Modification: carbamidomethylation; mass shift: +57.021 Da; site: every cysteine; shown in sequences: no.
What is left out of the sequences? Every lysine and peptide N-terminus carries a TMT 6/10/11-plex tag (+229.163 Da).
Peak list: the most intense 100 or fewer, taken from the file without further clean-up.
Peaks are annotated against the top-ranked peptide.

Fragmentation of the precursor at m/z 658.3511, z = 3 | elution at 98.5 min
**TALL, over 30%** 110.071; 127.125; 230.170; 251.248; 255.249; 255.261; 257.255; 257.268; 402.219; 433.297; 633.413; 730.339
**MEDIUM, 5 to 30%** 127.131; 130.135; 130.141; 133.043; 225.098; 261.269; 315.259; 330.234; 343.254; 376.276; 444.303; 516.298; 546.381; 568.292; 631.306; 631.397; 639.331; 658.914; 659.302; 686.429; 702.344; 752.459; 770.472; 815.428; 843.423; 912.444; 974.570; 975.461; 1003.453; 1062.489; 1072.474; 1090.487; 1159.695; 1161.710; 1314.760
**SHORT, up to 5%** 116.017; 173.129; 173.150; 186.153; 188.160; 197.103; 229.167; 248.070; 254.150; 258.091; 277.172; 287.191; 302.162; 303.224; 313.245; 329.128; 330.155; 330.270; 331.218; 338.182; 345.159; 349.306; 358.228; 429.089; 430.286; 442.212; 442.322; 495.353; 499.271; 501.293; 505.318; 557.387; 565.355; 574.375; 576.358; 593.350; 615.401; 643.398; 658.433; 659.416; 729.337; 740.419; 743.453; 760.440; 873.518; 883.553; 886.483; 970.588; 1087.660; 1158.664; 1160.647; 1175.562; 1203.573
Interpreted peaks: 376.276 y1, 433.297 y2, 546.381 y3, 633.413 y4, 770.472 y5, 883.553 y6, 970.588 y7, 287.191 b1, 402.219 b2, 499.271 b3, 730.339 b5, 843.423 b6, 1003.453 b7, 1090.487 b8, 1203.573 b9, 615.401 y4-H2O, 752.459 y5-H2O, 1072.474 b8-H2O, 702.344 a5, 815.428 a6, 975.461 a7, 1062.489 a8, 329.128 PCA internal, 338.182 SLH internal, 345.159 CAL internal, 442.212 PCAL internal, 110.071 imm(H), 133.043 imm(C(cam)), 230.170 cleaved tag, 127.125 reporter, 127.131 reporter, 130.135 reporter, 130.141 reporter
Possible sequences:
#1 GDPCALCSLHSIGK, 99%
Backbone bonds with an ion: 12 of 13 | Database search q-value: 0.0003 | From protein: Macrophage migration inhibitory factor (A0A3Q2EGT6) | Location: 54-67 | Protein's organism: Cyprinodon variegatus | Neutral mass: 1972.031 Da
Probable co-eluting peptide: ITLEGPTK (2+), giving 444.303 b2, 557.387 b3, 574.375 y3, 631.397 y4, 686.429 b4, 743.453 b5, 760.440 y5, 873.518 y6, 974.570 y7

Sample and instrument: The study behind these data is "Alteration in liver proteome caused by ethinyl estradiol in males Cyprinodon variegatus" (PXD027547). Organism(s): Cyprinodon variegatus. Protease for the digest: trypsin. Instrument = LTQ Orbitrap Elite.